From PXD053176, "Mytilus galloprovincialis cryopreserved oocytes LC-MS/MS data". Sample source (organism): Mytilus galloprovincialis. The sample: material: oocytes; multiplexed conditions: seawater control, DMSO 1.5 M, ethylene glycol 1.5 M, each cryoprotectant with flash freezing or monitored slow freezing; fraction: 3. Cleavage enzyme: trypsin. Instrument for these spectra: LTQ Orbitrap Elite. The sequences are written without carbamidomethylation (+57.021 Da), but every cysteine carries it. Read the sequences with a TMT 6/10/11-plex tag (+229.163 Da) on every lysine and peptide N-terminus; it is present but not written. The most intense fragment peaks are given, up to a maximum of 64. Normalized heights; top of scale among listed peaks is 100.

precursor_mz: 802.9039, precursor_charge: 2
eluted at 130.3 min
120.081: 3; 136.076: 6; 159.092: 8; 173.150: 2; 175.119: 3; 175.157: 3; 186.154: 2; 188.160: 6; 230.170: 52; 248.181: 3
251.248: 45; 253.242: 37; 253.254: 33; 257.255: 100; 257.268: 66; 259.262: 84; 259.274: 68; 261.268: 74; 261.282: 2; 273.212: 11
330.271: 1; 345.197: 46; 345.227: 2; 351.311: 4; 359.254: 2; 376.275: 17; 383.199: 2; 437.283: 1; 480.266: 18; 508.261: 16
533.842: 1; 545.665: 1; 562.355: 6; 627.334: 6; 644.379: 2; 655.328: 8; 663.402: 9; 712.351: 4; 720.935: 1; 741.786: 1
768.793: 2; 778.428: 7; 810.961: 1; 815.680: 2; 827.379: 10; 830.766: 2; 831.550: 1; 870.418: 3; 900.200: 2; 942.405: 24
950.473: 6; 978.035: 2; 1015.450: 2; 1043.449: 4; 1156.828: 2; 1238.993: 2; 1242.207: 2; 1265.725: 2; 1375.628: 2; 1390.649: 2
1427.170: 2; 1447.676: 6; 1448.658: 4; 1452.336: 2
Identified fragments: 376.275 [y1] | 562.355 [y2] | 663.402 [y3] | 778.428 [y4] | 950.473 [y6] | 345.197 [b1] | 508.261 [b2] | 655.328 [b3] | 712.351 [b4] | 827.379 [b5] | 942.405 [b6] | 1043.449 [b7] | 480.266 [a2] | 627.334 [a3] | 1015.450 [a7] | 120.081 [imm(F)] | 136.076 [imm(Y)] | 159.092 [imm(W)] | 230.170 [whole tag]
Call: DYFGDDTWK
How sure: secure
Elemental formula: C69[13C]8H107N13[15N]2O22 | Error: +0.5 ppm | Explained intensity: 30% | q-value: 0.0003 | Protein: VWFD domain-containing protein (MGAL_10B075027, A0A8B6DL53) | Order not fixed by the main ion series: none